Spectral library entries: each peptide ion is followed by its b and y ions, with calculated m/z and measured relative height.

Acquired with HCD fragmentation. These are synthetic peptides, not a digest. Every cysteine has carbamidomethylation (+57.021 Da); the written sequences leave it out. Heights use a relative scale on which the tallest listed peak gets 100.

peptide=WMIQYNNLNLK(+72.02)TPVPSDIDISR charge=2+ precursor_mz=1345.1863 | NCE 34
175.119=61 y1, 262.151=19 y2, 318.127=25 b2, 375.235=49 y3, 603.346=41 y5, 902.458=100 y8, 1098.579=99 y10, 1100.559=28 b18++,
1199.627=41 y11, 1399.743=28 y12, 1512.827=13 y13, 1626.870=14 y14

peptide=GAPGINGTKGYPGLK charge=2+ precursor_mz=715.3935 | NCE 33
129.066=12 b2, 147.113=100 y1, 226.119=8 b3, 260.197=61 y2, 283.140=6 b4, 396.224=5 b5, 427.230=41 b10++, 510.267=12 b6,
567.289=12 b7, 853.453=42 b10

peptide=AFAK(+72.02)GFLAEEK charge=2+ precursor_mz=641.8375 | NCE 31
147.113=46 y1, 219.113=88 b2, 276.155=20 y2, 290.150=14 b3, 405.198=24 y3, 476.235=29 y4, 490.266=6 b4, 497.266=16 y8++,
532.785=9 y9++, 547.287=7 b5, 589.319=28 y5, 606.319=3 y10++, 736.388=14 y6, 793.409=100 y7, 993.525=24 y8, 1064.562=37 y9,
1211.631=3 y10

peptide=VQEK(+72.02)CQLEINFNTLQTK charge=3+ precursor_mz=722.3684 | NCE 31
147.113=38 y1, 228.134=97 b2, 248.160=48 y2, 279.150=7 b4++, 357.177=47 b3, 376.219=42 y3, 426.235=8 y7++, 479.737=2 b7++,
483.256=11 y8++, 489.303=42 y4, 539.798=2 y9++, 557.293=68 b4, 590.351=46 y5, 600.800=15 b9++, 604.320=9 y10++, 657.822=8 b10++,
704.394=82 y6, 717.324=1 b5, 838.901=7 b13++, 851.462=64 y7, 965.505=100 y8, 1078.589=46 y9, 1200.593=1 b9, 1207.632=34 y10,
1320.716=5 y11

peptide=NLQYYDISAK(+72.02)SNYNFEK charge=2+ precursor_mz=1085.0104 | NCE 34
147.113=23 y1, 228.134=44 b2, 276.155=12 y2, 356.193=100 b3, 423.224=19 y3, 519.256=23 b4, 537.267=33 y4, 700.330=26 y5,
797.346=9 b6, 814.373=20 y6, 901.405=48 y7, 1068.500=7 b9, 1101.521=35 y8, 1172.558=23 y9, 1259.590=46 y10, 1372.674=21 y11,
1487.701=24 y12, 1650.765=20 y13

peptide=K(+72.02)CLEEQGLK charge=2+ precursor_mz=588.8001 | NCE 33
147.113=30 y1, 260.197=8 y2, 317.218=22 y3, 445.277=15 y4, 459.205=2 b7++, 515.747=2 b8++, 574.320=24 y5, 603.281=3 b4,
703.362=36 y6, 816.446=100 y7, 860.382=2 b6

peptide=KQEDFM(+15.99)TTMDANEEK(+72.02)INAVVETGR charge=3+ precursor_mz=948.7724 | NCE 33
175.119=77 y1, 232.140=19 y2, 333.188=20 y3, 462.231=21 y4, 561.299=40 y5, 660.367=24 y6, 731.405=21 y7, 845.448=100 y8,
958.532=63 y9, 1287.690=25 y11

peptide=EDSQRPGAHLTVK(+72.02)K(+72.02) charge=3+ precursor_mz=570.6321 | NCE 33
110.071=100 y1++, 219.134=5 y1, 245.077=18 b2, 435.258=44 y6++, 470.777=5 y7++, 489.723=51 b9++, 546.265=11 b10++, 547.814=37 y9++,
616.269=17 b5, 619.366=13 y4, 625.864=11 y10++, 689.894=8 y11++, 732.450=87 y5, 733.410=52 y12++, 770.343=8 b7, 790.923=44 y13++,
841.380=70 b8, 869.509=10 y6, 978.439=19 b9, 1094.620=8 y9

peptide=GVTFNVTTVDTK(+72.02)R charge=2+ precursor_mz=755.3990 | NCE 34
157.097=11 b2, 175.119=11 y1, 258.145=15 b3, 375.235=4 y2, 405.213=2 b4, 476.283=25 y3, 519.256=3 b5, 591.310=19 y4,
618.325=5 b6, 690.378=16 y5, 791.426=31 y6, 892.473=100 y7, 991.542=34 y8, 1105.585=42 y9, 1252.653=12 y10, 1353.701=4 y11

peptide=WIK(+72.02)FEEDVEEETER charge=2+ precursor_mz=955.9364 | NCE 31
175.119=100 y1, 304.162=8 y2, 405.209=15 y3, 500.287=64 b3, 663.294=20 y5, 706.297=19 y11++, 792.337=54 y6, 806.355=25 y12++,
891.405=21 y7, 905.440=5 b6, 1006.432=45 y8, 1135.475=32 y9, 1264.518=37 y10, 1411.586=51 y11, 1506.663=3 b11, 1611.702=21 y12,
1724.786=2 y13

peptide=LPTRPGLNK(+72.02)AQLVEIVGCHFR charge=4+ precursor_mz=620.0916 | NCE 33
175.119=27 y1, 211.144=26 b2, 322.187=19 y2, 416.907=9 b11+++, 459.246=17 y3, 468.293=14 b4, 525.309=39 b9++, 560.827=22 b10++,
622.367=17 b6, 624.857=100 b11++, 676.298=33 y5, 681.399=32 b12++, 730.933=7 b13++, 735.451=14 b7, 756.407=9 y19+++, 795.454=11 b14++,
849.494=20 b8, 1049.610=13 b9, 1120.647=15 b10, 1248.706=16 b11

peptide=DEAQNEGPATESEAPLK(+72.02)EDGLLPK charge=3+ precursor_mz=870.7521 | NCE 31
147.113=17 y1, 244.166=100 y2, 245.077=43 b2, 316.114=12 b3, 357.250=17 y3, 386.216=8 y7++, 444.173=10 b4, 470.334=2 y4,
486.274=7 y8++, 527.355=15 y5, 542.816=1 y9++, 558.215=2 b5, 591.342=52 y10++, 626.861=9 y11++, 642.382=14 y6, 687.258=25 b6,
744.279=7 b7, 771.425=27 y7, 799.420=1 y14++, 885.462=4 y16++, 912.369=13 b9, 920.416=1 b17++, 933.988=4 y17++, 962.499=2 y18++,
971.541=16 y8, 1013.417=1 b10, 1084.625=10 y9, 1142.460=5 b11, 1181.678=78 y10, 1232.572=3 b23++, 1252.715=12 y11, 1358.534=3 b13,
1381.757=2 y12, 1429.571=3 b14

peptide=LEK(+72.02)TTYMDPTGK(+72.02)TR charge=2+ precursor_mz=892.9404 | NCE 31
175.119=16 y1, 243.134=9 b2, 276.167=15 y2, 443.250=38 b3, 476.283=3 y3, 489.240=3 y8++, 533.304=4 y4, 544.298=6 b4,
570.771=1 y9++, 626.792=1 b10++, 634.352=3 y5, 645.345=1 b5, 671.819=2 y11++, 731.405=100 y6, 808.409=2 b6, 846.432=34 y7,
977.472=39 y8, 1054.476=1 b8, 1140.535=26 y9, 1241.583=41 y10, 1252.577=1 b10, 1342.631=32 y11, 1542.747=2 y12

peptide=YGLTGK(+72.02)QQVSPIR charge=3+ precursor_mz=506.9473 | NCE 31
175.119=100 y1, 193.132=6 y3++, 221.092=19 b2, 236.648=4 y4++, 288.203=23 y2, 334.176=6 b3, 346.684=3 b6++, 385.256=28 y3,
435.224=10 b4, 472.288=49 y4, 492.245=10 b5, 524.277=3 b9++, 571.356=25 y5, 678.386=2 y12++, 692.361=8 b6, 699.415=21 y6,
820.420=5 b7, 827.473=6 y7, 948.479=2 b8, 1047.547=1 b9, 1185.659=1 y10